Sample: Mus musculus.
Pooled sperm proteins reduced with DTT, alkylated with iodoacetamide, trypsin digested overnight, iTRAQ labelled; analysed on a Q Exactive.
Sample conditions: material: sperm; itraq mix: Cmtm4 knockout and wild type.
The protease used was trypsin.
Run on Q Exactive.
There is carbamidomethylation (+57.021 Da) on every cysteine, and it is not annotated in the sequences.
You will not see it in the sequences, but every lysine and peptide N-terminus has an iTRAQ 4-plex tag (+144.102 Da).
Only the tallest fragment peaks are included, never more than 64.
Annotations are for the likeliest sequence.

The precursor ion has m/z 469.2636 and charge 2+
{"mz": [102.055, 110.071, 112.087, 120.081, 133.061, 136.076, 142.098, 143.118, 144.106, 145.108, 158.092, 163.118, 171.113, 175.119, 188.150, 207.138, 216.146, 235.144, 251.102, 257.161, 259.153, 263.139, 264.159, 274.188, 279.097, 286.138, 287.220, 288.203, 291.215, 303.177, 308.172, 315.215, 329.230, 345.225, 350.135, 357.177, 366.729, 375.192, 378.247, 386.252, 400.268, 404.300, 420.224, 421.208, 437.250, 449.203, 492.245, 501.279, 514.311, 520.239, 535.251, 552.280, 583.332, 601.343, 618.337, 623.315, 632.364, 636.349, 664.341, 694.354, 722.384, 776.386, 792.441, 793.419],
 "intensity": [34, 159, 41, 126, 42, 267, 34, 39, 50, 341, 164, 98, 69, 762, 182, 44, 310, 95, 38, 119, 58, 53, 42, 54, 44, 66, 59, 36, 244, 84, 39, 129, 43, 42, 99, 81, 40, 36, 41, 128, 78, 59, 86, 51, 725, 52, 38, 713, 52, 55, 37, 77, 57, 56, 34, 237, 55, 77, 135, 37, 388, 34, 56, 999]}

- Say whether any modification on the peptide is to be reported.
  The answer is no.

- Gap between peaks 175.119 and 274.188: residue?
  Gap of 99.069 observed, consistent with residue mass 99.068 for valine (V).

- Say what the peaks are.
  y1 +R 175.12, y2 +V 274.19, y3 +Y 437.25, y4 +D 552.28, y5 +A 623.32, y6 +V 722.38, b1 +A 216.15, b2 +V 315.22, b3 +A 386.25, b4 +D 501.28, b5 +Y 664.34, y1-NH3 158.09, y2-NH3 257.16, y3-NH3 420.22, y4-NH3 535.25, a1 188.15, a2 287.22, a5 636.35, int. VA-CO 143.12, int. VA 171.11, int. YV-CO 235.14, int. DY-CO 251.10, int. YV 263.14, int. DY 279.10, int. VAD 286.14, int. ADY 350.14, int. VADY 449.20, immonium R-NH3 112.09, immonium Y 136.08, whole tag 145.11

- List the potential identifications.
  AVADYVR
Match probability: 99%

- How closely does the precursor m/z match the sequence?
  The calculated m/z is 469.2648, so the error is -2.6 ppm.